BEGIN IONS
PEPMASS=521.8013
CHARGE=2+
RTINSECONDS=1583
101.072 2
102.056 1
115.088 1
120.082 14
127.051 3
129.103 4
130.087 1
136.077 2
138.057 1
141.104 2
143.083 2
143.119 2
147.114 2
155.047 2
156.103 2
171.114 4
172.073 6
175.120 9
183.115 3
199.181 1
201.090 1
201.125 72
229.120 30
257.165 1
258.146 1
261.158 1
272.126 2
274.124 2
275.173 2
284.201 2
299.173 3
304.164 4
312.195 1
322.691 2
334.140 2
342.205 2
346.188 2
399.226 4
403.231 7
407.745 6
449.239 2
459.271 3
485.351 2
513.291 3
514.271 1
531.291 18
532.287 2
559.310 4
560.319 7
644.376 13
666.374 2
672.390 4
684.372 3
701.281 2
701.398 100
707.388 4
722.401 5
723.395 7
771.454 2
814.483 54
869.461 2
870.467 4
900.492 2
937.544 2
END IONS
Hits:
1. DIIGLQVER [0.99]
Formula: C45H79N13O15
Monoisotopic mass: 1041.5819 Da
Precursor error: +5.9 ppm
Backbone bonds with an ion: 7 of 8
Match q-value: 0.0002
Source protein: Glutamyl-tRNA reductase (hemA, A0A4P6HLU0)
Location: 324-332
Neutral mass: 1041.588 Da
Order not fixed by the main ion series: D1-I2
Fragment assignments:
- y1, 175.120
- y2, 304.164
- y3, 403.231
- y4, 531.291
- y5, 644.376
- y5(2+), 322.691
- y6, 701.398
- y7, 814.483
- y7(2+), 407.745
- b2, 229.120
- b3, 342.205
- b4, 399.226
- y6-17, 684.372
- a2, 201.125
- parent-17(2+), 513.291
- internal IG-28, 143.119
- internal IG, 171.114
- internal IIG, 284.201
- internal GLQ, 299.173
- imm. Q, 101.072
- imm. E, 102.056

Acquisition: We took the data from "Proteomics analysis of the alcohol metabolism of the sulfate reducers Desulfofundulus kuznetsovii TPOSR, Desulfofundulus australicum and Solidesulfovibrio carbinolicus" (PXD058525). Conditions of this sample: material: cells; genotype: wild type; treatment: electron donor: ethanol; dose: 20 mM; medium: sulfate basal medium with cobalt and vitamin B12; time: mid-exponential phase. The digest was prepared with trypsin. The spectra come from Orbitrap Exploris 480, and fragmentation was by HCD.